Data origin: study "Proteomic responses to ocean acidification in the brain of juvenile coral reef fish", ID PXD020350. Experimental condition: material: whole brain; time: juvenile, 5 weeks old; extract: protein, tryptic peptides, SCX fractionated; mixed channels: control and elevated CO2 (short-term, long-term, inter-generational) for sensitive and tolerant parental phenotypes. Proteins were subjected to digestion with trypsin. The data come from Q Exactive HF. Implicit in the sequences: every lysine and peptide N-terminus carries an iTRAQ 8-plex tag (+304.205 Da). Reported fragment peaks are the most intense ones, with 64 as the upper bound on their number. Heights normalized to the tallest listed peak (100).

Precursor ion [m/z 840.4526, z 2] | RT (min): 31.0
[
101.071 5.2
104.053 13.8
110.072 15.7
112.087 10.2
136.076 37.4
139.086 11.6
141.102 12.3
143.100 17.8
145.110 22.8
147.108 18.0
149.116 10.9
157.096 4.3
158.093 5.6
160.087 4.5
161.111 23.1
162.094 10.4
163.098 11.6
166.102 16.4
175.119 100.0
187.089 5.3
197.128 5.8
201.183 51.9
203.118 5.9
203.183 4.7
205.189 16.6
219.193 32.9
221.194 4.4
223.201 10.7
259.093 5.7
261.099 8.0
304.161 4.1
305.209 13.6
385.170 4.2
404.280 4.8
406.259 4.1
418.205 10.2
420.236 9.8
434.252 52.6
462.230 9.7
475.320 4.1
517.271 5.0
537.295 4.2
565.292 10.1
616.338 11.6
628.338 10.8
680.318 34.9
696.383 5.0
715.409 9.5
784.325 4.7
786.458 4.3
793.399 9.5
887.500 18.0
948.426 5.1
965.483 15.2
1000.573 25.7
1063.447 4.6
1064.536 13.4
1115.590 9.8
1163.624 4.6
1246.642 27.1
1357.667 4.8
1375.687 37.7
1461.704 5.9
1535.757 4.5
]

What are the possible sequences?
EMDITAVVVGADR (99%)

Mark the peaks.
175.119 → y1
434.252 → b1
680.318 → b3
1246.642 → y12
1000.573 → y10
887.500 → y9
965.483 → b6
104.053 → immonium M
305.209 → tag ion
1064.536 → b7
616.338 → y6
418.205 → y4
112.087 → immonium R-NH3
565.292 → b2
1115.590 → y11
715.409 → y7
793.399 → b4
158.093 → y1-NH3
517.271 → y5
1163.624 → b8
786.458 → y8
157.096 → internal VG
537.295 → a2
406.259 → a1

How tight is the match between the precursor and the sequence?
The calculated m/z comes out at 840.4506, for an error of +2.4 ppm.

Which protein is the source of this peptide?
Methylthioribose-1-phosphate isomerase (MRI1, A0A3Q1EUH1), residues 230 to 242.

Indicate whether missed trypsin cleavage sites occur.
No.

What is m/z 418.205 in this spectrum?
m/z 418.205 corresponds to y4, i.e. the last 4 residues (GADR), charge 1+.